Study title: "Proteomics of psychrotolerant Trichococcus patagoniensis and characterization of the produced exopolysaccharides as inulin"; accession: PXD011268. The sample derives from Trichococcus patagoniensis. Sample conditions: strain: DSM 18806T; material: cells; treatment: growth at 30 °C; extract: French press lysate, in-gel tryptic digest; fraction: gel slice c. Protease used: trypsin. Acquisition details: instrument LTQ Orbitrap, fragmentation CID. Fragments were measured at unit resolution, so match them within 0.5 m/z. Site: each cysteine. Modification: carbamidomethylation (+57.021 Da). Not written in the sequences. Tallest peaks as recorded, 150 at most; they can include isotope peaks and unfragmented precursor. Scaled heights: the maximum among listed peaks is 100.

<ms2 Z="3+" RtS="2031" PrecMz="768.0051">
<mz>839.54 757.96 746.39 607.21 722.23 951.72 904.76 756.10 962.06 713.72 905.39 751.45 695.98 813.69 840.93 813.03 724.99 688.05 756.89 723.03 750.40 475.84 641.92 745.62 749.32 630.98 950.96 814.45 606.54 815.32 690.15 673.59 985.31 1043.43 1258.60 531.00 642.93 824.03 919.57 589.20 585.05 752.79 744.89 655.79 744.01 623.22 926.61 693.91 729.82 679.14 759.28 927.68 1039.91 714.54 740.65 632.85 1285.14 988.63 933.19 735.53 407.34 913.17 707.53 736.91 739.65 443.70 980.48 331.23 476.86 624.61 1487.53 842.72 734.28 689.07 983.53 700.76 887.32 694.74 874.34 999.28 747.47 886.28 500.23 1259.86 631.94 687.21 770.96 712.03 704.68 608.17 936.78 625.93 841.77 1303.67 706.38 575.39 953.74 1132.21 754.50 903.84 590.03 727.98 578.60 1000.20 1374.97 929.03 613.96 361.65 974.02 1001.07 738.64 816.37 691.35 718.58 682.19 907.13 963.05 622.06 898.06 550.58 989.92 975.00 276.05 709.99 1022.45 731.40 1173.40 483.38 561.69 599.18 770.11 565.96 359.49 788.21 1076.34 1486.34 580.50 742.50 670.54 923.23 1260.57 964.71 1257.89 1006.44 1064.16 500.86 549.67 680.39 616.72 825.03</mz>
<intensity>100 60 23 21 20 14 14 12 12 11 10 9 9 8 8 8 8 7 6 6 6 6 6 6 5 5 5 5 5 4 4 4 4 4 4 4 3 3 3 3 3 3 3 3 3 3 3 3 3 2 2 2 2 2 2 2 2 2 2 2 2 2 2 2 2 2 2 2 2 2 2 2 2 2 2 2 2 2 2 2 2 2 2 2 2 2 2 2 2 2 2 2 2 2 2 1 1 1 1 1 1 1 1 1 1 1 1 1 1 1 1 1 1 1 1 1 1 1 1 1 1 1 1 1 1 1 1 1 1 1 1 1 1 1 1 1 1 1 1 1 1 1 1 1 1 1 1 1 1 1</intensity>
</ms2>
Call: ESYNMYACNGILFNHESPR (near certain)
Mods: only the fixed ones; Monoisotopic mass: 2300.9943 Da
Fragment annotation:
b(5)-H2O or y(5)-H2O	607.21
y(17)^3	695.98
y(12)-H2O^2 or y(12)-NH3^2	713.72
y(12)^2 or y(6)-NH3	722.23
y(13)^2	757.96
y(14)^2 or b(14)^2	839.54
y(15)^2	904.76
y(16)^2	962.06
y(17)^2	1043.43